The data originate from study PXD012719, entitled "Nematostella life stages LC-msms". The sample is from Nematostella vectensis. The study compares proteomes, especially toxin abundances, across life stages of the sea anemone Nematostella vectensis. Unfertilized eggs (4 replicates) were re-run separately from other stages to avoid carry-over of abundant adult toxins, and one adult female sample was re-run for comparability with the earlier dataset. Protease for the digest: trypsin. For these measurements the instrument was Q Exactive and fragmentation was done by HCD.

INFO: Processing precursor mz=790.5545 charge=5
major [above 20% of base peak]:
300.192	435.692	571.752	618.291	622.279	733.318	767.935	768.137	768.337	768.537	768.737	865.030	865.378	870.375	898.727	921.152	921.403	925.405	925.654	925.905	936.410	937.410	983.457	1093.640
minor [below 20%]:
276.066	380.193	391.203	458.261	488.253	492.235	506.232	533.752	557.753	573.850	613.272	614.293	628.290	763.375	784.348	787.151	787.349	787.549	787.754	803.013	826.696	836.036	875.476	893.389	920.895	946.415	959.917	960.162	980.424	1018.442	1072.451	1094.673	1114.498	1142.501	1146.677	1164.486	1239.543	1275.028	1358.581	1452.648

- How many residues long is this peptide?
  33 amino acid residues.

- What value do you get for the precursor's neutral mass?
  With 1.00728 as the proton mass, (m/z − 1.00728) × 5 = 3947.736 Da.

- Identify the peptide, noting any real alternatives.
  IHEDKLC(+57.02)DMLTSVGDRFSEDEIDEMLHDC(+57.02)PVDK
Confidence: almost certain, 99%

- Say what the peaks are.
  * 768.337 = y32⁵⁺ 13C2
* 768.137 = y32⁵⁺ 13C
* 768.537 = y32⁵⁺ 13C3
* 898.727 = y23³⁺
* 870.375 = y7
* 767.935 = y32⁵⁺
* 435.692 = y7²⁺
* 733.318 = y6
* 618.291 = y5
* 865.030 = y22³⁺
* 622.279 = y10²⁺
* 571.752 = b9²⁺
* 983.457 = y8
* 936.410 = y24³⁺
* 458.261 = y4
* 787.349 = precursor-NH3⁵⁺ 13C
* 557.753 = y9²⁺
* 787.754 = precursor-NH3⁵⁺ 13C3
* 628.290 = b10²⁺
* 803.013 = y20³⁺
* 506.232 = b8²⁺
* 1018.442 = y26³⁺
* 492.235 = y8²⁺
* 787.549 = precursor-NH3⁵⁺ 13C2
* 380.193 = b3
* 1164.486 = b29³⁺
* 1239.543 = b21²⁺
* 1114.498 = y9
* 836.036 = y21³⁺
* 787.151 = precursor-NH3⁵⁺
* 613.272 = y10-H2O²⁺
* 826.696 = b21³⁺
* 1358.581 = y11
* 1142.501 = b9